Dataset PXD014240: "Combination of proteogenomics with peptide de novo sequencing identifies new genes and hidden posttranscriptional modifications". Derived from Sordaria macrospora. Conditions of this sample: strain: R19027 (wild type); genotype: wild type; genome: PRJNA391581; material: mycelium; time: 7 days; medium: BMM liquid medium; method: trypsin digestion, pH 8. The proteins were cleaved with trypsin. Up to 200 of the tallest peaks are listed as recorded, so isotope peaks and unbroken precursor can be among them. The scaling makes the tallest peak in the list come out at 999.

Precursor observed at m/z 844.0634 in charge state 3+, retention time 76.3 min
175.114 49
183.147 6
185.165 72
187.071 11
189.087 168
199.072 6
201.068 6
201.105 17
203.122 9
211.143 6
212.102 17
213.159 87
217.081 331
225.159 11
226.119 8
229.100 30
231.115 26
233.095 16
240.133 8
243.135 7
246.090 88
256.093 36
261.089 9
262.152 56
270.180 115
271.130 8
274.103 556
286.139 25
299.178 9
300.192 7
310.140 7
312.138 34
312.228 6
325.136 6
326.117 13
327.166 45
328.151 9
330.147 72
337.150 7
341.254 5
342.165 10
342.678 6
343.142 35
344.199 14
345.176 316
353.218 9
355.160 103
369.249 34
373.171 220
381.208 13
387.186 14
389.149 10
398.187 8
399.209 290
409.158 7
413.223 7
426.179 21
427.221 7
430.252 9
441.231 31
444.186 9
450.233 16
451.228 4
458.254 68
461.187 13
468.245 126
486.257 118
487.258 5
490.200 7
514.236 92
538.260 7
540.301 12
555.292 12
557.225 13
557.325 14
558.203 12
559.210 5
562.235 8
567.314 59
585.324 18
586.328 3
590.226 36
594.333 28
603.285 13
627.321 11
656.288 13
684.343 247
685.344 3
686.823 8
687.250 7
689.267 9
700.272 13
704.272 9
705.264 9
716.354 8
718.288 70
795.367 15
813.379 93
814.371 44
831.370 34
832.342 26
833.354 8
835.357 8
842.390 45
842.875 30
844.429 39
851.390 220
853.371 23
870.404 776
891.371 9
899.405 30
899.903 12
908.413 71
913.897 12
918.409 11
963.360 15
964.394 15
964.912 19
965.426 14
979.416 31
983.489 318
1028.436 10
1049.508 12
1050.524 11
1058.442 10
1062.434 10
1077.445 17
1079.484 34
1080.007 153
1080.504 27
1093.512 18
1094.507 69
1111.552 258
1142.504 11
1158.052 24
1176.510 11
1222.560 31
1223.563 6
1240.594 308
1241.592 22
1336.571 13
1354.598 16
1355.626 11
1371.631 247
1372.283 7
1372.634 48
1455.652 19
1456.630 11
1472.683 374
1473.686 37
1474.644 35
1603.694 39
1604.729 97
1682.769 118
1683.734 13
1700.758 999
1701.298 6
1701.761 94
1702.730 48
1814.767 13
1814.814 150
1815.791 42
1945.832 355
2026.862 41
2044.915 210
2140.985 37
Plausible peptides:
#1 SEGVLVMNPMTMEQIGEGLDHSR (prob. 0.99)
Mods: none
Formula: C104H172N30O37S3
Calculated monoisotopic mass: 2529.1662 Da
Precursor error: +0.9 ppm
Bond coverage: 19 of 22
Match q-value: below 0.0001
Source protein: FAD dependent oxidoreductase domain-containing protein (SMACR_03364, A0A8S8ZTV0)
Measured neutral mass: 2529.168 Da
Order not fixed by the main ion series: S1-E2, P9-M10, S22-R23
What each peak is:
mz,ion
262.152,y2
399.209,y3
514.236,y4
627.321,y5
684.343,y6
342.678,y6++
813.379,y7
870.404,y8
983.489,y9
1111.552,y10
1240.594,y11
1371.631,y12
1472.683,y13
1700.758,y15
1814.814,y16
1945.832,y17
2044.915,y18
217.081,b2
274.103,b3
373.171,b4
486.257,b5
585.324,b6
795.367,y7-H2O
398.187,y7-H2O++
853.371,y8-NH3
1354.598,y12-NH3
1455.652,y13-NH3
1682.769,y15-H2O
1683.734,y15-NH3
899.405,y16-NH3++
964.912,y17-NH3++
2140.985,y19-NH3
199.072,b2-H2O
256.093,b3-H2O
355.160,b4-H2O
468.245,b5-H2O
567.314,b6-H2O
189.087,a2
345.176,a4
557.325,a6
185.165,internal-VL-CO
187.071,internal-EG
201.105,internal-PM-CO
203.122,internal-VM-CO
212.102,internal-NP
213.159,internal-VL
229.100,internal-PM
231.115,internal-VM
233.095,internal-MT
246.090,internal-MN
261.089,internal-ME
270.180,internal-GVL
286.139,internal-EGV
312.138,internal-PMT-H2O
312.228,internal-VLV
330.147,internal-PMT
343.142,internal-MNP
344.199,internal-LVM
369.249,internal-GVLV
389.149,internal-MEQ
461.187,internal-PMTM
490.200,internal-TMEQ
590.226,internal-PMTME
718.288,internal-PMTMEQ
487.258,b5 M+1
586.328,b6 M+1
685.344,y6 M+1
899.903,y16-NH3++ M+1
1241.592,y11 M+1
1372.634,y12 M+1
1473.686,y13 M+1
1701.761,y15 M+1